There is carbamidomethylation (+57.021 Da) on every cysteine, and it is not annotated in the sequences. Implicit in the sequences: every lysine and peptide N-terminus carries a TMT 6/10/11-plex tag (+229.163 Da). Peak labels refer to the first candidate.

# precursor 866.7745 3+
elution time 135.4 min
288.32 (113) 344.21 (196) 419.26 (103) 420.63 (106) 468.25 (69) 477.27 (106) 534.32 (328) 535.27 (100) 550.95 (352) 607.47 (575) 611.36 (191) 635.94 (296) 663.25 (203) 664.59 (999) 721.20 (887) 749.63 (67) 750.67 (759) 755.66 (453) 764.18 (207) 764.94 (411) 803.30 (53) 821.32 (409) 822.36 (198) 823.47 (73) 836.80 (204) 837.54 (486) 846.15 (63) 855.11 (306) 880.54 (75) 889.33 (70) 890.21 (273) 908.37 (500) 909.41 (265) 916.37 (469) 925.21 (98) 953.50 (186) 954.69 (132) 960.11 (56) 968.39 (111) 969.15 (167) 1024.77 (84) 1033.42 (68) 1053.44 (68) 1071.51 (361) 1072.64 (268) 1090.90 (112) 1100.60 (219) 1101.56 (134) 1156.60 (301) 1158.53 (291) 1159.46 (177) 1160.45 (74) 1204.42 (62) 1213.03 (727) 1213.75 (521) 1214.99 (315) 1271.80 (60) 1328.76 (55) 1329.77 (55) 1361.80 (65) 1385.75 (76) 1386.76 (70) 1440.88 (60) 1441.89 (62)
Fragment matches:
ion	m/z
y2 +IR	288.32
y3 +M	419.26
y4 +D	534.32
y5 +E	663.25
y7 +AS	821.32
y8 +S	908.37
y9 +Y	1071.51
y10 +S	1158.53
y11 +L	1271.80
y12 +G	1328.76
y13 +G	1385.75
b1 +N	344.21
b7	953.50
b7++	477.27
b8 +F	1100.60
b8++	550.95
b9 +I	1213.75
b11++ +GG	664.59
b12 +L	1440.88
b12++	721.20
b14++ +SY	846.15
b16++ +SA	925.21
b17++ +S	968.39
b19++ +ED	1090.90
b21++ +MI	1213.03
y7-H2O	803.30
y9-H2O	1053.44
b13-H2O++	755.66
b9++ or b4-H2O	607.47
y4 iso1	535.27
y7 iso1	822.36
y8 iso1	909.41
b7 iso1	954.69
b8 iso1	1101.56
y10 iso1	1159.46
y12 iso1	1329.77
y13 iso1	1386.76
b12 iso1	1441.89
Proposed peptides:
1. NPPSNTLFIGGLSYSASEDMIR	near certain
PTMs: only the fixed ones; Calculated mass: 2597.2998 Da; Bonds covered: 16 of 21; From protein: Nucleolin S homeolog (PAPYR_8034, A0ABQ8UBH7); Protein positions: 354-375; Organism: Paratrimastix pyriformis; Precursor neutral mass: 2597.302 Da; Residues the ladder does not order: P2-L7

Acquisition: Species sampled: Paratrimastix pyriformis. Proteolytic enzyme: trypsin. The spectra come from Orbitrap Fusion, and fragmentation was by CID. Fragment masses are of low resolution, good to about 0.5 m/z.